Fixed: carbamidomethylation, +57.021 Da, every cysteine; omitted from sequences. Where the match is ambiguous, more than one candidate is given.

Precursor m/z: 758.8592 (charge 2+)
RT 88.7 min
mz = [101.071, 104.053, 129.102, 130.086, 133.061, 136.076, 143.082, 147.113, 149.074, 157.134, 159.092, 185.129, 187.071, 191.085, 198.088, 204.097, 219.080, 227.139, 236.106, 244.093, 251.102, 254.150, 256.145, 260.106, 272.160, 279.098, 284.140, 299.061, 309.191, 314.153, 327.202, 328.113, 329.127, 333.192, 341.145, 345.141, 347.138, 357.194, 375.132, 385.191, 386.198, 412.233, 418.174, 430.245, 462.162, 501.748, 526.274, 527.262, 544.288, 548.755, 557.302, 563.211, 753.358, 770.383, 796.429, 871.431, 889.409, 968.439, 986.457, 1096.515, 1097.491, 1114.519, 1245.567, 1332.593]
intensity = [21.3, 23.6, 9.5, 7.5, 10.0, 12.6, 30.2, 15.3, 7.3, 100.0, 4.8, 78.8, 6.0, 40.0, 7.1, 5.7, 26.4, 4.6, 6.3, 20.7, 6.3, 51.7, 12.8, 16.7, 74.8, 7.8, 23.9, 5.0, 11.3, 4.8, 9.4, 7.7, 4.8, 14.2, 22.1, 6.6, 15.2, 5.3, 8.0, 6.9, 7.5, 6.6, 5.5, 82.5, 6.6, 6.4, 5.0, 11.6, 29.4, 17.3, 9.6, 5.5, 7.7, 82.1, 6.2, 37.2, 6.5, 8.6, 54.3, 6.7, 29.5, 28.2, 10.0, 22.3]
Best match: ALSMQDTPENPWK
Certainty: confident
Calculated monoisotopic mass: 1515.7028 Da
Explained intensity: 84%
Backbone bonds with an ion: 10 of 12
Observed mass: 1515.704 Da
Residues the ladder does not order: A1-L2, P8-E9
Explained peaks: y1 = 147.113, y2 = 333.192, y3 = 430.245, y4 = 544.288, y6 = 770.383, y7 = 871.431, y8 = 986.457, y9 = 1114.519, y10 = 1245.567, y11 = 1332.593, b2 = 185.129, b3 = 272.160, y1-H2O = 129.102, y1-NH3 = 130.086, y3-H2O = 412.233, y4-H2O = 526.274, y4-NH3 = 527.262, y6-NH3 = 753.358, y8-H2O = 968.439, y9-H2O = 1096.515, y9-NH3 = 1097.491, y9-H2O^2 = 548.755, b3-H2O = 254.150, b4-H2O = 385.191, a2 = 157.134, int(SM-CO) = 191.085, int(SM) = 219.080, int(QD) = 244.093, int(PW-CO) = 256.145, int(MQ) = 260.106, int(PW) = 284.140, int(SMQ-H2O) = 329.127, int(PEN) = 341.145, int(QDT) = 345.141, int(SMQ) = 347.138, int(MQD) = 375.132, int(SMQD) = 462.162, immonium Q = 101.071, immonium M = 104.053, immonium W = 159.092

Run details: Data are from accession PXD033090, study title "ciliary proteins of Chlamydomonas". The sample was sourced from Chlamydomonas reinhardtii. The sample: strain: 21gr (CC-1690, mt+); genotype: wild type; material: cilia. Proteins were proteolysed with trypsin. The instrument was Q Exactive HF, and the fragmentation method was HCD.